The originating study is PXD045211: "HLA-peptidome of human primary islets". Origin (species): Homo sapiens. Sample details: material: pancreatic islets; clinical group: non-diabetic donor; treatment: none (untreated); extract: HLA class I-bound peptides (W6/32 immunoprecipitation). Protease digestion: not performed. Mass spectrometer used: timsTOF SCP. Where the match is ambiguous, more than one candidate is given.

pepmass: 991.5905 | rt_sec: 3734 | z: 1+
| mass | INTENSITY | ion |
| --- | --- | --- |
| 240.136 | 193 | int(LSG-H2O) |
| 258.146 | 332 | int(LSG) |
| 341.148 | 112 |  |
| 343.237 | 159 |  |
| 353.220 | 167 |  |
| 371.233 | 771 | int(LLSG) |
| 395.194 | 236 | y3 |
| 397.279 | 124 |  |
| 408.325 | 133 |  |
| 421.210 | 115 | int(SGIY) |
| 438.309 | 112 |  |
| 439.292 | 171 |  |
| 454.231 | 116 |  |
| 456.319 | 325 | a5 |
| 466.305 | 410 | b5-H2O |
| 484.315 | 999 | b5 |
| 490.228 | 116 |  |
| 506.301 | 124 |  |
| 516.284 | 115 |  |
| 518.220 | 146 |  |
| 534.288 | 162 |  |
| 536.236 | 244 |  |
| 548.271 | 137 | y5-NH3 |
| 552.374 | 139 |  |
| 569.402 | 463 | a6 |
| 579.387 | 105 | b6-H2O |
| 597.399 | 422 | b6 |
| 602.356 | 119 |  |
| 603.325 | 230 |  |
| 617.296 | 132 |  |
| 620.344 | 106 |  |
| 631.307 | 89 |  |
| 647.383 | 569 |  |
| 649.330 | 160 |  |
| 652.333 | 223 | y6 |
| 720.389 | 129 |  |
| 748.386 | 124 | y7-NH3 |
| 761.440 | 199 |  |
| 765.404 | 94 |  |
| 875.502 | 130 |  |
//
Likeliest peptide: ILLSGIYNV 0.99
Molecular formula: C47H78N10O13; Explained intensity: 54%; Backbone bonds with an ion: 3 of 8; Taxon: Homo sapiens; Observed mass: 990.583 Da; Order not shown by the fragments: S4-G5, Y7-V9